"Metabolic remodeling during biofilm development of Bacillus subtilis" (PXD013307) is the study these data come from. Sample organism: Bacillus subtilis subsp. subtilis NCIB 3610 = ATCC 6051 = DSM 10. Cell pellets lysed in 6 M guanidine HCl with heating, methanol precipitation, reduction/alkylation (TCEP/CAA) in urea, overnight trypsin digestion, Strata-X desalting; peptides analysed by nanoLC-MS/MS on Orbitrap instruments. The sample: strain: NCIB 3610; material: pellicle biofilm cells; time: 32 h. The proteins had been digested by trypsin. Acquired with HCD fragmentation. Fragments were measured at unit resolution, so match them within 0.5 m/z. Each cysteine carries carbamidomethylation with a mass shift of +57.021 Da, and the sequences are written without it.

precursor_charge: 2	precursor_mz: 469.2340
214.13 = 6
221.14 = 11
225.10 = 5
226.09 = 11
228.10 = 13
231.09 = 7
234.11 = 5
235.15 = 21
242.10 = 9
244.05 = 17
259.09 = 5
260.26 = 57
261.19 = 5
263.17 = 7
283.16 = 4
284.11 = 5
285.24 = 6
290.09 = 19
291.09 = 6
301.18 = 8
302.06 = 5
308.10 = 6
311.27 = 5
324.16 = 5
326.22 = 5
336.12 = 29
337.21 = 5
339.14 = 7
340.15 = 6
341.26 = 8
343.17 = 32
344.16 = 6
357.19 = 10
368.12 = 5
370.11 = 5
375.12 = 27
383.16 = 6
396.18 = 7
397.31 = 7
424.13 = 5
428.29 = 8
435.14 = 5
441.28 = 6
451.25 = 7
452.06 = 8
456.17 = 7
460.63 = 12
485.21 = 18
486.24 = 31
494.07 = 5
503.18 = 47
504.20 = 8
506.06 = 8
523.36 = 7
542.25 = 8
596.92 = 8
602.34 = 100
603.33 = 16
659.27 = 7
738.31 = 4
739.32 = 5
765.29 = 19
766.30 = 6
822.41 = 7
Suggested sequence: DGYVQDIK
Confidence: very strong, 99%
Modified residues: none | Elemental formula: C41H64N10O15 | Matched intensity: 51% | Backbone bonds with an ion: 6 of 7 | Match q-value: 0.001 | Protein: Uncharacterized aminotransferase YcbU (ycbU, P42253) | Residues: 158-165 | Precursor neutral mass: 936.453 Da
Assignments:
y2-H2O 242.10
y2 260.26
a3 308.10
b3 336.12
y3-H2O 357.19
y3 375.12
b4 435.14
y4-H2O 485.21
y4-NH3 486.24
y4 503.18
y4 isotope 504.20
y5 602.34
y5 isotope 603.33
y6 765.29
y6 isotope 766.30
y7 822.41